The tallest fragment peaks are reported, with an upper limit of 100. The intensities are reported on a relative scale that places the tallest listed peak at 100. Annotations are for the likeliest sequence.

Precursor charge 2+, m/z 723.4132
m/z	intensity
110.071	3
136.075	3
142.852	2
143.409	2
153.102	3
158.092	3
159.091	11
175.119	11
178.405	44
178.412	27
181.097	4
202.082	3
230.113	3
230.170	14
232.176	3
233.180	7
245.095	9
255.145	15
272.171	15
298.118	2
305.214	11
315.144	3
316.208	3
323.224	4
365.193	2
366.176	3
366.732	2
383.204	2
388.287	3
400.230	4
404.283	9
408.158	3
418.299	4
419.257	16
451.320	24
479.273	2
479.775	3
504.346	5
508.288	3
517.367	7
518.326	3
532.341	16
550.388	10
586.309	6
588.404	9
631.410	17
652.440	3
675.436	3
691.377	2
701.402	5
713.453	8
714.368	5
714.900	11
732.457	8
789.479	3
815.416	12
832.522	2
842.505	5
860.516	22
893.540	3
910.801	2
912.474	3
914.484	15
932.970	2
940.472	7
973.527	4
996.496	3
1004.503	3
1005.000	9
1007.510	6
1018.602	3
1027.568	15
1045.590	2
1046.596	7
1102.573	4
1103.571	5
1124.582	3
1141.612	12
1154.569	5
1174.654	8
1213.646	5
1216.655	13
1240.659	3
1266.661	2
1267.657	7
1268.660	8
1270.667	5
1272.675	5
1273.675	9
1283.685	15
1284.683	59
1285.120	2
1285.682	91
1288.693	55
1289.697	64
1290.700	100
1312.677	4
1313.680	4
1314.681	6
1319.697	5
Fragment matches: y1 = 175.119, y2 = 272.171, y3 = 400.230, y4 = 586.309, y5 = 714.368, y6 = 815.416, y7 = 914.484, y8 = 1027.568, b1 = 419.257, b2 = 532.341, b3 = 631.410, b4 = 732.457, b5 = 860.516, b6 = 1046.596, b7 = 1174.654, y1-NH3 = 158.092, y2-NH3 = 255.145, y3-NH3 = 383.204, b5-H2O = 842.505, a2 = 504.346, a5 = 832.522, a6 = 1018.602, precursor-NH3++ = 714.900, imm(W) = 159.091, intact tag = 305.214
Possible identities: {"[TMTpro]-NIVTQWQPR": 0.99}
Modifications: a TMTpro tag on the N-terminus
Molecular formula: C59[13C]7H105N17[15N]2O17
Monoisotopic mass: 1444.8111 Da
Precursor error: +0.5 ppm
Matched intensity: 24%
Backbone bonds with an ion: 8 of 8
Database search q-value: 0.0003
Taxon: Homo sapiens
Neutral mass: 1444.812 Da
Stretches of unproven order: none

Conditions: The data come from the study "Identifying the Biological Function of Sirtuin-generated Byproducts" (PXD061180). Taxonomy: Homo sapiens. Experimental condition: strain: HCT116; material: cell lysate; extract: soluble fraction after 48-58 °C heat gradient; multiplexed treatments: water control, O-acetyl-ADP-ribose, ADP-ribose, nicotinamide, NAD, AMP (1 mM each). The proteins underwent trypsin digestion. Instrument: Orbitrap Fusion Lumos; fragmentation: HCD.